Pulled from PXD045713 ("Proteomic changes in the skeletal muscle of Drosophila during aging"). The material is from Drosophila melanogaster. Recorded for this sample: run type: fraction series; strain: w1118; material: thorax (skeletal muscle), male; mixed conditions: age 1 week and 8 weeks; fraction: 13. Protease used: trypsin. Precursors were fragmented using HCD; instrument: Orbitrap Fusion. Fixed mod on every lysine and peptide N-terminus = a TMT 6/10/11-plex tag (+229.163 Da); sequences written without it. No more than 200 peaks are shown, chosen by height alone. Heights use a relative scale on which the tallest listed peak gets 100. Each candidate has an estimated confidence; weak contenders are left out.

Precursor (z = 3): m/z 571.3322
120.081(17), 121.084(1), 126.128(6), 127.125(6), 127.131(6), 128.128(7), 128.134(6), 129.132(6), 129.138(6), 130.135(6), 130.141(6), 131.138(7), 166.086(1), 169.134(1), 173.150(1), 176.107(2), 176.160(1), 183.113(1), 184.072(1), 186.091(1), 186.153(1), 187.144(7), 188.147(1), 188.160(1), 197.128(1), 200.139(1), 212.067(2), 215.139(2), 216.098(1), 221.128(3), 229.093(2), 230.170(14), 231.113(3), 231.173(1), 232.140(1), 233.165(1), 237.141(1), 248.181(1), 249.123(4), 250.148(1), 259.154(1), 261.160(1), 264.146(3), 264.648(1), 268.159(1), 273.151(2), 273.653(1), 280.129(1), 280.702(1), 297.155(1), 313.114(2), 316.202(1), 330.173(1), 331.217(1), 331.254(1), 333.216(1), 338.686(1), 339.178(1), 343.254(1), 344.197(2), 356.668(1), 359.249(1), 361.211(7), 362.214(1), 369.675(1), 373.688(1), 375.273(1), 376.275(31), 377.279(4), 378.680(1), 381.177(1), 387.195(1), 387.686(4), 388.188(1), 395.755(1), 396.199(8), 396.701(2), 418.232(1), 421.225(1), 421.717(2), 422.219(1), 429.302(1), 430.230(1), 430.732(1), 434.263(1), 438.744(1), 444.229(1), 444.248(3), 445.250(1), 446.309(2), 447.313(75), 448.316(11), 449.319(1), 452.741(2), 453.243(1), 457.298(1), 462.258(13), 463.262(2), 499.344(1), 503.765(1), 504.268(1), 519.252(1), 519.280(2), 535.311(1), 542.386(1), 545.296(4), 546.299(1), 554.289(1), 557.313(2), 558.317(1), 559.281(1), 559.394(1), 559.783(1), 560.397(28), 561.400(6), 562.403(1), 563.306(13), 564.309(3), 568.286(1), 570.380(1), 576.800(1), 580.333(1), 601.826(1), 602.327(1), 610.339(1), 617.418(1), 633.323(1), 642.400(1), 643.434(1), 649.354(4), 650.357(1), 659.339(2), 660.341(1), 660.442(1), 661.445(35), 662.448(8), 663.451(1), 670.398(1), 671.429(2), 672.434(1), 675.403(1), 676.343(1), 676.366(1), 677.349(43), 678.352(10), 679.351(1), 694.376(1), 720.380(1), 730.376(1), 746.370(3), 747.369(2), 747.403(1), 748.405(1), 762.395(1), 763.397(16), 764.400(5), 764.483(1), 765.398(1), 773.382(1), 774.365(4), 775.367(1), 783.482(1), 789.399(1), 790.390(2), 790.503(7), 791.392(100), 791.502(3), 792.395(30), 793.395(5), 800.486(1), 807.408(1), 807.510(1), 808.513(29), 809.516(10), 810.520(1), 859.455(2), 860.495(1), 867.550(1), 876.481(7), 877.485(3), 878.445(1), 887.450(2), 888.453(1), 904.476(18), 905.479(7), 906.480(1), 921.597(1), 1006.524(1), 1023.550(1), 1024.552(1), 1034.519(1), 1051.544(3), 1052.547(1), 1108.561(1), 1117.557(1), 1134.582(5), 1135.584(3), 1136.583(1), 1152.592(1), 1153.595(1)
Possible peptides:
  MTTNNIFTIAK, 99%
Modified residues: only the fixed ones
Molecular formula: C71[13C]8H132N16[15N]2O21S
Monoisotopic mass: 1710.9744 Da
Precursor error: +0.2 ppm
Matched intensity: 86%
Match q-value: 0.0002
Species: Drosophila melanogaster
Order taken from the database: none
Annotated peaks:
791.392	b5+
447.313	y2+
677.349	b4+
661.445	y4+
376.275	y1+
792.395	b5+ isotope
808.513	y5+
560.397	y3+
904.476	b6+
120.081	F immonium
763.397	a5+
230.170	tag ion
462.258	b2+
563.306	b3+
448.316	y2+ isotope
678.352	b4+ isotope
809.516	y5+ isotope
662.448	y4+ isotope
876.481	a6+
361.211	b1+
187.144	internal TI-CO
790.503	y5-H2O+
131.138	reporter
128.128	reporter
905.479	b6+ isotope
130.135	reporter
130.141	reporter
129.132	reporter
129.138	reporter
561.400	y3+ isotope
127.131	reporter
128.134	reporter
127.125	reporter
126.128	reporter
1134.582	b8-H2O+
793.395	b5+ 2nd isotope
764.400	a5+ isotope
774.365	b5-NH3+
649.354	a4+
545.296	b3-H2O+
377.279	y1+ isotope
249.123	internal FT
231.113	internal FT-H2O
221.128	internal FT-CO
1135.584	b8-H2O+ isotope
1051.544	b7+
877.485	a6+ isotope
791.502	y5-H2O+ isotope
444.248	b2-H2O+
564.309	b3+ isotope
659.339	b4-H2O+
229.093	internal NN
463.262	b2+ isotope
887.450	b6-NH3+
215.139	internal TI
333.216	a1+
679.351	b4+ 2nd isotope
1052.547	b7+ isotope
810.520	y5+ 2nd isotope
1152.592	b8+
906.480	b6+ 2nd isotope
773.382	b5-H2O+
535.311	a3+
775.367	b5-NH3+ isotope
643.434	y4-H2O+
121.084	F immonium isotope
663.451	y4+ 2nd isotope
650.357	a4+ isotope
434.263	a2+
231.173	tag ion isotope
395.755	y5-H2O++
1136.583	b8-H2O+ 2nd isotope
1023.550	a7+
546.299	b3-H2O+ isotope
233.165	internal IF-CO
359.249	y1-NH3+
429.302	y2-H2O+
197.128	internal TI-H2O
765.398	a5+ 2nd isotope
888.453	b6-NH3+ isotope
449.319	y2+ 2nd isotope
1153.595	b8+ isotope
188.147	internal TI-CO isotope
280.702	y3++
660.341	b4-H2O+ isotope
216.098	internal TN
261.160	internal IF
1024.552	a7+ isotope
921.597	y6+
362.214	b1+ isotope
1034.519	b7-NH3+
542.386	y3-H2O+
562.403	y3+ 2nd isotope
445.250	b2-H2O+ isotope